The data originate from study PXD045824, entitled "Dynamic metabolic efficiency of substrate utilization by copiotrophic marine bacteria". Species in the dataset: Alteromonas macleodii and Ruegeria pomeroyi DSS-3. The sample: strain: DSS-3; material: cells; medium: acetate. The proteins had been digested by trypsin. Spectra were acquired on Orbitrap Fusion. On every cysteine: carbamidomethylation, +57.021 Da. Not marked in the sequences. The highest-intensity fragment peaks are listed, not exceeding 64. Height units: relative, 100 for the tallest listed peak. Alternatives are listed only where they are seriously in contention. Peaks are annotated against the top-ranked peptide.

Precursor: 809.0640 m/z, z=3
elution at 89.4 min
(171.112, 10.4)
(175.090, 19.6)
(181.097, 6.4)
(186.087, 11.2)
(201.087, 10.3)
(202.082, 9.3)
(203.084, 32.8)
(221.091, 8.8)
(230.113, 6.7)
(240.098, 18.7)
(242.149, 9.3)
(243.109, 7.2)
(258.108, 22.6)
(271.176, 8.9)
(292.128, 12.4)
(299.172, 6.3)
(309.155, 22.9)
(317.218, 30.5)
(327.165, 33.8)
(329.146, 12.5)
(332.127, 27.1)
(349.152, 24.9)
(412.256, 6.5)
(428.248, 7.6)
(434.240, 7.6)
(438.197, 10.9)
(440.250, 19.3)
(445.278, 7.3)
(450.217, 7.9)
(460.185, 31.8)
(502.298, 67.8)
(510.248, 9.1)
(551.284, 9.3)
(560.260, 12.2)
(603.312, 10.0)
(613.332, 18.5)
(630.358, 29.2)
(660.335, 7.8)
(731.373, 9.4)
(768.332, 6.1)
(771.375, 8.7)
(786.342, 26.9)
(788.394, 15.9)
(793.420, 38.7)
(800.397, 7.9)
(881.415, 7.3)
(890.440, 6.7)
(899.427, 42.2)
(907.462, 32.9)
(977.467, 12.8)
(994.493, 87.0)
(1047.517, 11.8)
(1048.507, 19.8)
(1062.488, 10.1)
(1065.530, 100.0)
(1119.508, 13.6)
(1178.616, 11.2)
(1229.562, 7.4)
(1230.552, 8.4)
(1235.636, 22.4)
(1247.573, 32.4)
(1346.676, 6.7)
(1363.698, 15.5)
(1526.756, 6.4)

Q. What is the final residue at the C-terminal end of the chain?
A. Lysine, K.

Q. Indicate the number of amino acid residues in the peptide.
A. A total of 23 residues.

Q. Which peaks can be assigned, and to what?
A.
317.218 → y3 +GLK
445.278 → y4 +Q
502.298 → y5 +G
630.358 → y6 +Q
793.420 → y7 +Y
907.462 → y8 +N
994.493 → y9 +S
1065.530 → y10 +A
1178.616 → y11 +I
1235.636 → y12 +G
1363.698 → y14 +GA
1526.756 → y15 +Y
203.084 → b2 +MA
332.127 → b3 +E
460.185 → b4 +Q
786.342 → b7 +PTQ
899.427 → b8 +L
1062.488 → b9 +Y
1119.508 → b10 +G
1247.573 → b12 +AG
428.248 → y4-NH3
613.332 → y6-NH3
890.440 → y8-NH3
977.467 → y9-NH3
1048.507 → y10-NH3
1346.676 → y14-NH3
768.332 → b7-H2O
881.415 → b8-H2O
1229.562 → b12-H2O
1230.552 → b12-NH3
175.090 → a2
171.112 → internal GI
186.087 → internal QG
201.087 → internal AE
202.082 → internal SN
221.091 → internal YG
230.113 → internal TQ
240.098 → internal EQ-H2O
242.149 → internal QL
243.109 → internal GQG
258.108 → internal EQ
292.128 → internal YQ
299.172 → internal QGL
309.155 → internal QPT-H2O
327.165 → internal QPT
329.146 → internal AEQ
349.152 → internal YQG
440.250 → internal PTQL
603.312 → internal PTQLY
660.335 → internal PTQLYG

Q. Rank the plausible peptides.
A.
* MAEQPTQLYGAGIASNYQGQGLK [almost certain, 99%]

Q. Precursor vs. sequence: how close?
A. Calc. m/z 809.0654, error -1.7 ppm.

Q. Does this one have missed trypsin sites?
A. Count: 0.